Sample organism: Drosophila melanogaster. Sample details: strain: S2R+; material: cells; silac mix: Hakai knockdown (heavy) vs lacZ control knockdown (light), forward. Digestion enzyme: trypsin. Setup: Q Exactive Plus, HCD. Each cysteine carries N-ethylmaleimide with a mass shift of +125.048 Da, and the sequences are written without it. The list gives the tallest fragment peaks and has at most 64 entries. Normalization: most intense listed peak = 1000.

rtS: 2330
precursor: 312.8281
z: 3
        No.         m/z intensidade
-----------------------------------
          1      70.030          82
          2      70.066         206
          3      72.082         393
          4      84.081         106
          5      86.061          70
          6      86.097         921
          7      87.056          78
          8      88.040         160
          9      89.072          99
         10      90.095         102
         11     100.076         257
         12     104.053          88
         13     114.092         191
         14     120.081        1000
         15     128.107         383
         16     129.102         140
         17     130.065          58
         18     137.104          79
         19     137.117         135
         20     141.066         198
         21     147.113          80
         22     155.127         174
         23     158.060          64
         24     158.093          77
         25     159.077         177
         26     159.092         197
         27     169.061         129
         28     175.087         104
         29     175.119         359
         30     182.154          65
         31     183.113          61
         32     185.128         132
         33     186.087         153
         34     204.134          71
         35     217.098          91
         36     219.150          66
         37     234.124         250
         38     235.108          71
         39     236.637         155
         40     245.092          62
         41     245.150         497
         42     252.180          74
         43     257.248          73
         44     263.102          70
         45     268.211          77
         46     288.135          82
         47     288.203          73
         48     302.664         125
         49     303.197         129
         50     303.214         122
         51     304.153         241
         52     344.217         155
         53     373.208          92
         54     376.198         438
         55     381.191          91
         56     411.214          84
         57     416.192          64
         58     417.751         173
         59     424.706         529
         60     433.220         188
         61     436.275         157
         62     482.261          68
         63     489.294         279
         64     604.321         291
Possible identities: {"ANFDWKR": "almost certain, 99%"}
Chemical formula: C43H61N13O11 | Explained intensity: 43% | Backbone bonds with an ion: 6 of 6 | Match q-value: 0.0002 | Precursor neutral mass: 935.462 Da | Order taken from the database: none
Labelled peaks: 84.08 Imm-K-NH3, 87.06 Imm-N, 88.04 Imm-D, 120.08 Imm-F, 158.09 a2, 159.09 Imm-W, 169.06 b2-NH3, 175.12 y1, 186.09 b2, 236.64 y3-NH3++, 245.15 y3++, 302.66 y4++, 303.21 y2, 376.20 y5++, 424.71 y6-NH3++, 433.22 y6++, 489.29 y3, 604.32 y4